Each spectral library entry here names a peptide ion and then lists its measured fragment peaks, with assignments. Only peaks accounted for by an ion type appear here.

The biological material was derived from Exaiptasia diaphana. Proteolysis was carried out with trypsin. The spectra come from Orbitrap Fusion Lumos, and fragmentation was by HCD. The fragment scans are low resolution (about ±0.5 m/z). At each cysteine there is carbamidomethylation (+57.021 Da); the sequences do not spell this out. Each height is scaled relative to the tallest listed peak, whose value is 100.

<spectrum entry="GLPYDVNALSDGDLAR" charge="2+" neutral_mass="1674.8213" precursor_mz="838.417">
<mz>136.0 143.0 157.1 171.1 175.1 229.2 240.2 246.1 268.2 341.3 359.2 531.3 532.3 546.2 617.5 628.4 646.4 647.3 733.4 734.4 753.6 813.5 846.5 847.4 917.5 918.6 943.5 1014.5 1031.5 1032.5 1130.7 1131.7 1228.7 1245.7 1246.7 1408.7 1409.7 1505.8</mz>
<intensity>17 28 7 9 16 8 7 9 8 8 31 36 12 7 9 8 20 7 63 14 35 7 55 19 49 20 7 13 100 34 39 19 8 49 26 17 11 10</intensity>
<ion>"imm(Y)" "a2+" "y1-H2O+" "b2+" "y1+" "y2-NH3+" "a3+" "y2+" "b3+" "y3-H2O+" "y3+" "y5+" "y5+ iso1" "b5+" "a6+" "y6-H2O+ or b6-NH3+" "y6+" "y6+ iso1" "y7+" "y7+ iso1" "y14++" "b8-NH3+" "y8+" "y8+ iso1" "y9+" "y9+ iso1" "b9+" "y10-NH3+" "y10+" "y10+ iso1" "y11+" "y11+ iso1" "y12-NH3+" "y12+" "y12+ iso1" "y13+" "y13+ iso1" "y14+"</ion>
</spectrum>
Confidence: near certain, 99%

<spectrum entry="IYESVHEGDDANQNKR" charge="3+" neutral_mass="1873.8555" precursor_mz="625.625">
<mz>136.1 175.1 249.2 277.2 406.3 509.4 545.4 642.6 730.5 735.5 800.2 845.5 881.7 1017.5 1018.6 1146.6 1147.7</mz>
<intensity>38 23 47 17 10 10 14 65 15 42 100 14 87 30 18 25 22</intensity>
<ion>"imm(Y)" "y1+" "a2+" "b2+" "b3+" "y9++" "y4+" "y11++" "y6+" "y13++" "y14++" "y7+" "y15++" "y9+" "y9+ iso1" "y10+" "y10+ iso1"</ion>
</spectrum>
Confidence: near certain, 99%

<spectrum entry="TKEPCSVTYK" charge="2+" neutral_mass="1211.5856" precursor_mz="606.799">
<mz>129.2 136.2 147.1 212.2 230.2 310.2 341.3 359.3 360.3 411.3 427.8 510.4 556.5 597.5 616.3 757.5 758.4 802.4 836.5 854.5 855.5 965.5 983.6 984.5</mz>
<intensity>63 4 9 8 38 6 13 40 6 13 8 4 10 14 3 7 3 3 4 100 49 18 43 21</intensity>
<ion>"y1-H2O+" "imm(Y)" "y1+" "b2-H2O+" "b2+" "y2+" "b3-H2O+" "b3+" "b3+ iso1" "y3+" "y7++" "y4+" "y9++" "y5+" "b5+" "y6+" "y6+ iso1" "b7+" "y7-H2O+" "y7+" "y7+ iso1" "y8-H2O+" "y8+" "y8+ iso1"</ion>
</spectrum>
Confidence: near certain, 99%

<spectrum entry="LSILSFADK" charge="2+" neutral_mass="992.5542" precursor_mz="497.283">
<mz>120.2 129.2 147.1 173.2 183.2 201.2 262.1 286.3 296.2 314.3 316.2 333.2 480.2 481.3 567.4 568.4 680.4 681.4 793.5 794.5 880.5 881.5</mz>
<intensity>55 58 36 62 29 77 28 13 38 19 12 35 51 17 86 30 100 53 67 39 79 47</intensity>
<ion>"imm(F)" "y1-H2O+" "y1+" "a2+" "b2-H2O+" "b2+" "y2+" "a3+" "b3-H2O+" "b3+" "y3-NH3+" "y3+" "y4+" "y4+ iso1" "y5+" "y5+ iso1" "y6+" "y6+ iso1" "y7+" "y7+ iso1" "y8+" "y8+ iso1"</ion>
</spectrum>
Confidence: near certain, 99%